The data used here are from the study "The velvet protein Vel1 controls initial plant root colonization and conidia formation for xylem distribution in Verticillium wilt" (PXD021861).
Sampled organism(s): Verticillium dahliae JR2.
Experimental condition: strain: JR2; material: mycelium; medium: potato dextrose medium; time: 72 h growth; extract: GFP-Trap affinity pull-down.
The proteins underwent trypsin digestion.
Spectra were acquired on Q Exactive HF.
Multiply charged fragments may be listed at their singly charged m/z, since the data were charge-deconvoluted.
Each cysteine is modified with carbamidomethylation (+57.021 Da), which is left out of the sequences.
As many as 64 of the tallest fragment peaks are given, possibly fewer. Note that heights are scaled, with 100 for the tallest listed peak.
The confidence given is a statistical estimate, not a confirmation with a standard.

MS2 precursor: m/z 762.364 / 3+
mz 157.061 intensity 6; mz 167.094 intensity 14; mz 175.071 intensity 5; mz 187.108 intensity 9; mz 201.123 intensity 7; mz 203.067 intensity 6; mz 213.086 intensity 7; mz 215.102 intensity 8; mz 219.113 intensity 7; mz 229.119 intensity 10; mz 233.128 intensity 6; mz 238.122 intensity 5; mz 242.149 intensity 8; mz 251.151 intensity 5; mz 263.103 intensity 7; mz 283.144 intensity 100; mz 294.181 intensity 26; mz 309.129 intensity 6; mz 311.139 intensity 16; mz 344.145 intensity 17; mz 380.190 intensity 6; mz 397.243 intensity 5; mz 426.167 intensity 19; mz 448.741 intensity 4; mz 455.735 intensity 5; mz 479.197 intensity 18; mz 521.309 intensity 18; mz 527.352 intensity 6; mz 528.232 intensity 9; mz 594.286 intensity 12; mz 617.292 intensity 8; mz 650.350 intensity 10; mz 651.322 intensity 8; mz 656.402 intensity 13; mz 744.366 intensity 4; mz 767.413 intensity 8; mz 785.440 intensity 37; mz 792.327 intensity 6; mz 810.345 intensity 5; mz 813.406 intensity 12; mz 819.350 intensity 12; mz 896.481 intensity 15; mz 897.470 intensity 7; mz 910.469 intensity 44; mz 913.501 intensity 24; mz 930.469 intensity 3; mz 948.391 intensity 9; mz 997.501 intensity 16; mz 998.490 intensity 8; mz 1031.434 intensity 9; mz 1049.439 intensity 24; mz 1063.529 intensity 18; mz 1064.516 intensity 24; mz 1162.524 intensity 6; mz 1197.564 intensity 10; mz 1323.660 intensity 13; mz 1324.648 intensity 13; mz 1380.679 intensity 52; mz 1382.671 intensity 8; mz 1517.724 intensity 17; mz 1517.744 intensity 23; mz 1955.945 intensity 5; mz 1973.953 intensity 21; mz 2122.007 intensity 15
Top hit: YFDVEIHGPTQSPYEGGIFK with an M+1 precursor
Confidence: 70%
Lower-ranked matches: other (30%)
Peak labels: internal-DV-CO at 187.108 | internal-VE-CO at 201.123 | internal-DV at 215.102 | internal-VE at 229.119 | internal-IH at 251.151 | internal-FD at 263.103 | a2 at 283.144 | y2 at 294.181 | b2 at 311.139 | internal-DVE at 344.145 | internal-EIH at 380.190 | b3 at 426.167 | y8^2 at 455.735 | y5 at 521.309 | internal-PYEGGI at 617.292 | y6 at 650.350 | y8 at 910.469 | y9 at 997.501 | y12 at 1323.660 | y13 at 1380.679 | y14 at 1517.744 | y18-H2O at 1955.945 | y18 at 1973.953